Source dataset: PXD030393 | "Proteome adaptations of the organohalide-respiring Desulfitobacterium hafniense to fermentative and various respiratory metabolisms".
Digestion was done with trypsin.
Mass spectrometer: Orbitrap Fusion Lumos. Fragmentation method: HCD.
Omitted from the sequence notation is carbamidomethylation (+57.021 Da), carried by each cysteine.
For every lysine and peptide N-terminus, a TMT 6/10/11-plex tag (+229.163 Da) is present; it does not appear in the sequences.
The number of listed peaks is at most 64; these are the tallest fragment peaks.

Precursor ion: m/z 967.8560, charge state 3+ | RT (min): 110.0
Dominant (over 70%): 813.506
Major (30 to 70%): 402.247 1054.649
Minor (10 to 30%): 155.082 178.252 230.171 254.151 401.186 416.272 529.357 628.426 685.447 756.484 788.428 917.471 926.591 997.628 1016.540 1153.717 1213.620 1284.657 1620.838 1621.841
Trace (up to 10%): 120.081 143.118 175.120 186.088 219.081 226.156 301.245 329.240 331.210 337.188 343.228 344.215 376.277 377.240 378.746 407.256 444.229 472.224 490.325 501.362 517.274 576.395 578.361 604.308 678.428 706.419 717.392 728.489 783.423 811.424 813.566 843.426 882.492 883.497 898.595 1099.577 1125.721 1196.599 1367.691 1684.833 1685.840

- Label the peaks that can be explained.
  155.082	internal PG
175.120	y1
186.088	internal AN
219.081	internal M[+15.9949]A
230.171	whole tag
254.151	internal GVP
301.245	a1
329.240	b1
331.210	y3
401.186	internal PGVM[+15.9949]
402.247	y4
416.272	b2
472.224	internal PGVM[+15.9949]A
501.362	a3
517.274	y5
529.357	b3
604.308	y6
628.426	b4
685.447	b5
717.392	y7
728.489	a6
756.484	b6
788.428	y8
813.506	b7
898.595	a8
917.471	y9
926.591	b8
997.628	b9
1016.540	y10
1054.649	b10
1099.577	y11-CH4SO
1125.721	a11
1153.717	b11
1213.620	y12-CH4SO
1284.657	y13-CH4SO
1684.833	y17-CH4SO
1685.840	y17-CH4SO iso1

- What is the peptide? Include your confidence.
  VSIVGAGIAGVPGVM[+15.9949]ANM[+15.9949]VEALSDAGVR
ID confidence: 0.99

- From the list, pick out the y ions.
  y1, y3, y4, y5, y6, y7, y8, y9 and y10.